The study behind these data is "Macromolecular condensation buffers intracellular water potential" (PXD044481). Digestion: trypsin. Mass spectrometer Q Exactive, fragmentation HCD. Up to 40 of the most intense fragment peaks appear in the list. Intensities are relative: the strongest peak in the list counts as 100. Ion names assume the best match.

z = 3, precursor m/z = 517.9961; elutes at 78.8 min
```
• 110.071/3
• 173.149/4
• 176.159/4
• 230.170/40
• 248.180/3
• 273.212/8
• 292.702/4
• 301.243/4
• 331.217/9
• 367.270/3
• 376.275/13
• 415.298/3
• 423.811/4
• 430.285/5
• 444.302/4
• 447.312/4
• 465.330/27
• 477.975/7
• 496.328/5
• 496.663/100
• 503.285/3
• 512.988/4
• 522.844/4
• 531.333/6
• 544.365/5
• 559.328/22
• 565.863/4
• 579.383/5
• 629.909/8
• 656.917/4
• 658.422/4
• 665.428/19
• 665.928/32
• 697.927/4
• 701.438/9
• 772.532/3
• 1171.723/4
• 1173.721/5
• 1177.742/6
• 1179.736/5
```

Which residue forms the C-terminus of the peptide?
K, lysine.

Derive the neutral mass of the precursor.
The neutral mass is 1550.966 Da, from (m/z − 1.00728) × 3.

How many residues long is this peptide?
It has 7 residues.

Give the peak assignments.
precursor-CH4SO+++ = 496.663, tag ion = 230.170, b3 = 559.328, y1 = 376.275, b1 = 331.217, a3 = 531.333, y3++ = 423.811, b2 = 444.302, y2++ = 367.270, y3-NH3++ = 415.298

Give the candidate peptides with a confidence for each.
- [TMT6plex]-TLDM[Oxidation]IK[TMT6plex]K[TMT6plex] (99%)

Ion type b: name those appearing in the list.
b1, b2 and b3.

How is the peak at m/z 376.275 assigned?
m/z 376.275: y1, the last residue (K), charge 1+.

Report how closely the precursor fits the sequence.
The calculated m/z is 517.9964, so the error is -0.6 ppm.

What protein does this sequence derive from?
Endoplasmin (Hsp90b1, P08113), residues 468 to 474.